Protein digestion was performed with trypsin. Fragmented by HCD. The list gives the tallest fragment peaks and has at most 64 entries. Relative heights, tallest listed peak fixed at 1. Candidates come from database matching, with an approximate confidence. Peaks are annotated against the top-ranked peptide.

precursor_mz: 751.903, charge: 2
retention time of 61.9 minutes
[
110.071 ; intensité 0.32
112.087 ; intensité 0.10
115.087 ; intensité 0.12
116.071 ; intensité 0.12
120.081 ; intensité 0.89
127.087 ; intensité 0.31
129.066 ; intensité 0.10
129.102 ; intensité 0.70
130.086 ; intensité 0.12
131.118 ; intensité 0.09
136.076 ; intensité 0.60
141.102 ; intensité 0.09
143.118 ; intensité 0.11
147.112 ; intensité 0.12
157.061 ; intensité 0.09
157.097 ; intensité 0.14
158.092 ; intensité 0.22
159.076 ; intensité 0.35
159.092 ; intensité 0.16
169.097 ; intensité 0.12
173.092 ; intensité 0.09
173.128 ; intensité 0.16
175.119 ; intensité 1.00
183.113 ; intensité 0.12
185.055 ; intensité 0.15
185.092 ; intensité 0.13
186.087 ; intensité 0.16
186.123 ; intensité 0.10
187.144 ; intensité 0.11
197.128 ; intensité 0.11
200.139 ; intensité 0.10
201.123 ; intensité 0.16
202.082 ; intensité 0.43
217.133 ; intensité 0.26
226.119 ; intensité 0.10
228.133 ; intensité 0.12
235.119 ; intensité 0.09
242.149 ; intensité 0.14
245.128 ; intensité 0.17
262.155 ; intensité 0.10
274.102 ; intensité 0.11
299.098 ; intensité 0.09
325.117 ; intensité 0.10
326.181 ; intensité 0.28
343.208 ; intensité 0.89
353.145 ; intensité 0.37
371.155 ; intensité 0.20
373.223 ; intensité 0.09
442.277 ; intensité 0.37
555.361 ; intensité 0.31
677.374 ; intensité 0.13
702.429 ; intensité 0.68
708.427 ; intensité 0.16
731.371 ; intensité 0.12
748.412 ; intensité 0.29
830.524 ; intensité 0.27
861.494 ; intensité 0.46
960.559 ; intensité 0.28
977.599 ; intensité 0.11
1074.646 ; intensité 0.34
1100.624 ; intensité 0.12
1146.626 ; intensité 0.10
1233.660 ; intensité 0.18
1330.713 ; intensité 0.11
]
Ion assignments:
ion	m/z
imm R-17	112.087
imm F	120.081
y1-17	158.092
b2	173.092
y1	175.119
a3	242.149
internal PSE(cam)-18	353.145
internal PSE(cam)	371.155
y6	677.374
y7	748.412
y8	861.494
y9	960.559
y10	1146.626
y11	1233.660
y12	1330.713
Suggested sequence: ATPSE(cam)VLANAFGLR (confidence 90%)
Modified residues: carbamidomethylation on E5
Calculated monoisotopic mass: 1501.7889 Da
Share of listed intensity explained: 31%
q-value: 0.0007
Precursor neutral mass: 1501.791 Da
Residues whose order the peaks leave open: A1-T2, N9-L13